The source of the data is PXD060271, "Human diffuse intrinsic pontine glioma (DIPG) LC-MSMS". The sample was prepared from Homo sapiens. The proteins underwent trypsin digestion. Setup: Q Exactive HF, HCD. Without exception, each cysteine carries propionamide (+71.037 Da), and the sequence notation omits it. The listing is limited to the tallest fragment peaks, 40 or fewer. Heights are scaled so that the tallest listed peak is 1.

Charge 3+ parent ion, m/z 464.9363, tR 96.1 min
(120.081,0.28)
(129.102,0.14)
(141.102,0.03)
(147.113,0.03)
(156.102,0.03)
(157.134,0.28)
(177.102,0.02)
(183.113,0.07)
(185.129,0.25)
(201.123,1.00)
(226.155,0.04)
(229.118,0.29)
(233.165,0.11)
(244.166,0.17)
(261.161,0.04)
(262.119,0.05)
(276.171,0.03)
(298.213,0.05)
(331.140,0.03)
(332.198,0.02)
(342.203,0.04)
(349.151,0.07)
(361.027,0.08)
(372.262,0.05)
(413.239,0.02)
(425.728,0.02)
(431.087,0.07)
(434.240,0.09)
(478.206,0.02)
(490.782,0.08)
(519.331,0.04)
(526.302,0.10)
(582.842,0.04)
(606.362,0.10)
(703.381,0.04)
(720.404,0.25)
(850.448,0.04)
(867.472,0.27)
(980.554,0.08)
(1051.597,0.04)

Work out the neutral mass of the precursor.
Mass (neutral) 1391.787 Da, computed as (m/z − 1.00728) × 3.

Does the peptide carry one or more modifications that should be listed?
The answer is no.

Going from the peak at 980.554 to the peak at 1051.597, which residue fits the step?
Taking the difference yields 71.043, in agreement with alanine (A), residue mass 71.037.

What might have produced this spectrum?
DLLALFNSFKPK - high

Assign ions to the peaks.
m/z 120.081: immonium F
m/z 129.102: y(1)-H2O
m/z 147.113: y(1)
m/z 157.134: internal-LA-CO
m/z 185.129: internal-LA
m/z 201.123: a(2)
m/z 226.155: y(2)-H2O
m/z 229.118: b(2)
m/z 233.165: internal-LF-CO
m/z 244.166: y(2)
m/z 261.161: internal-LF
m/z 262.119: internal-FN
m/z 276.171: internal-FK
m/z 298.213: internal-LLA
m/z 331.140: internal-FNS-H2O
m/z 332.198: internal-ALF
m/z 342.203: b(3)
m/z 349.151: internal-FNS
m/z 372.262: y(3)
m/z 413.239: b(4)
m/z 425.728: y(7)-NH3^2
m/z 434.240: y(7)^2
m/z 490.782: y(8)^2
m/z 519.331: y(4)
m/z 526.302: y(9)^2
m/z 582.842: y(10)^2
m/z 606.362: y(5)
m/z 703.381: y(6)-NH3
m/z 720.404: y(6)
m/z 850.448: y(7)-NH3
m/z 867.472: y(7)
m/z 980.554: y(8)
m/z 1051.597: y(9)

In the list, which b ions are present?
b2, b3 and b4.